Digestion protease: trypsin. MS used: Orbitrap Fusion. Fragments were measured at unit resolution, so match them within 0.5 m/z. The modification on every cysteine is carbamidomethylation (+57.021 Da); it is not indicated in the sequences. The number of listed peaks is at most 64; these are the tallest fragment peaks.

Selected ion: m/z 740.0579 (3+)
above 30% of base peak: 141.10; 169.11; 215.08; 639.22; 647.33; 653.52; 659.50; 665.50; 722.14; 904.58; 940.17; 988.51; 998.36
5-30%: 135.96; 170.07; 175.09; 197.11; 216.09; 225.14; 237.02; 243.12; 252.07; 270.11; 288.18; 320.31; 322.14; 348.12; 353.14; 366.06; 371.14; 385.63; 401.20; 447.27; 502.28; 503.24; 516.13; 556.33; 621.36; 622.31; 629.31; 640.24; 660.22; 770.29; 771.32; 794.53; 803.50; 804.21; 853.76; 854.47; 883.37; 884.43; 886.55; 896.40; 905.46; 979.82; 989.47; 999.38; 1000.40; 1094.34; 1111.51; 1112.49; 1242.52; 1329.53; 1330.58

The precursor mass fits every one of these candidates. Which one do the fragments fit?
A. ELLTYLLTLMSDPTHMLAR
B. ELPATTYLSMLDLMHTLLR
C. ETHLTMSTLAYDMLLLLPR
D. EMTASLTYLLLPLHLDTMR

Which one? B, ELPATTYLSMLDLMHTLLR. b and y ions with a match: 4 for A, 24 for B, 4 for C and 2 for D.

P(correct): 0.99
Matched peaks: 175.09: y1, 288.18: y2, 401.20: y3, 502.28: y4, 639.22: y5, 320.31: y5 2+, 770.29: y6, 385.63: y6 2+, 883.37: y7, 998.36: y8, 1111.51: y9, 556.33: y9 2+, 371.14: y9 3+, 1242.52: y10, 1329.53: y11, 665.50: y11 2+, 722.14: y12 2+, 803.50: y13 2+, 853.76: y14 2+, 904.58: y15 2+, 940.17: y16 2+, 988.51: y17 2+, 243.12: b2, 270.11: y2-H2O, 794.53: y13-H2O 2+, 225.14: b2-H2O, 322.14: b3-H2O, 215.08: a2, 659.50: y17 3+ or b12-H2O 2+, 135.96: imm Y, 503.24: y4 13C, 640.24: y5 13C, 999.38: y8 13C, 1112.49: y9 13C, 1330.58: y11 13C